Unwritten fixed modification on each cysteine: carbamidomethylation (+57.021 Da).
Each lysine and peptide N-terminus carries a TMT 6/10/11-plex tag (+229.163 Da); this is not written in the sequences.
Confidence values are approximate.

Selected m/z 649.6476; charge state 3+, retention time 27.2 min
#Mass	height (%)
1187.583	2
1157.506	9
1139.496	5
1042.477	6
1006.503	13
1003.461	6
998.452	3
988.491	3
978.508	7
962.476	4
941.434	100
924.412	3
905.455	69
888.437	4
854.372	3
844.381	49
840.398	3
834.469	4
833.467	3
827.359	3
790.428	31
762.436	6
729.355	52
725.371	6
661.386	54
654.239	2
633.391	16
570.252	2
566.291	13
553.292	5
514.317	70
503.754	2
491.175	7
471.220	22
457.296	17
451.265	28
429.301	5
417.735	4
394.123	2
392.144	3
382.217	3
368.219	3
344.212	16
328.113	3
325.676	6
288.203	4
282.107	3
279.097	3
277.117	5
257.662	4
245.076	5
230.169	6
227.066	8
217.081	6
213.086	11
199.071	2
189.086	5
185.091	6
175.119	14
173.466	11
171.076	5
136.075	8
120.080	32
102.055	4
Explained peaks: 175.119 [y1 +R], 288.203 [y2 +L], 451.265 [y3 +Y], 566.291 [y4 +D], 729.355 [y5 +Y], 844.381 [y6 +D], 941.434 [y7 +P], 471.220 [y7^2], 1042.477 [y8 +T], 1157.506 [y9 +D], 344.212 [b1 +N], 457.296 [b2 +L], 514.317 [b3 +G], 661.386 [b4 +F], 790.428 [b5 +E], 905.455 [b6 +D], 1006.503 [b7 +T], 827.359 [y6-17], 924.412 [y7-17], 1139.496 [y9-18], 570.252 [y9-18^2], 988.491 [b7-18], 429.301 [a2], 633.391 [a4], 762.436 [a5], 978.508 [a7], 185.091 [int. PD-28], 189.086 [int. DT-28], 199.071 [int. DT-18], 213.086 [int. PD], 217.081 [int. DT], 227.066 [int. ED-18], 245.076 [int. ED], 277.117 [int. FE], 279.097 [int. DY], 392.144 [int. FED], 394.123 [int. DYD], 491.175 [int. PDYD], 654.239 [int. PDYDY], 102.055 [imm(E)], 120.080 [imm(F)], 136.075 [imm(Y)], 230.169 [tag ion]
Best match: NLGFEDTPDYDYLR
Confidence: very high, 99%
Formula: C85[13C]4H128N19[15N]O29; Theoretical neutral mass: 1945.9261 Da; Mass error: -2.6 ppm; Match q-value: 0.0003; Protein match: non-specific serine/threonine protein kinase (CTHT_0045140, G0S9A6); Observed mass: 1945.921 Da

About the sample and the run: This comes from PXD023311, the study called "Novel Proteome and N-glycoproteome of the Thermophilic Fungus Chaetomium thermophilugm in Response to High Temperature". In terms of species, the sample is from Thermochaetoides thermophila. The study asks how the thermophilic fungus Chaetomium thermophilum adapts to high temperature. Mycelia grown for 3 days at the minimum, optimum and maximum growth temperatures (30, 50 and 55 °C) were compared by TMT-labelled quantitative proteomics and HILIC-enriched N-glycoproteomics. Sample conditions: strain: CGMCC 3.17990; material: mycelium; medium: CCM medium; time: 3 days growth; temperature: 30, 50 and 55 °C mixed in one TMT set; fraction: 7. The protein sample was treated with trypsin for digestion. The fragmentation method was HCD, and the measurements were made on Q Exactive Plus.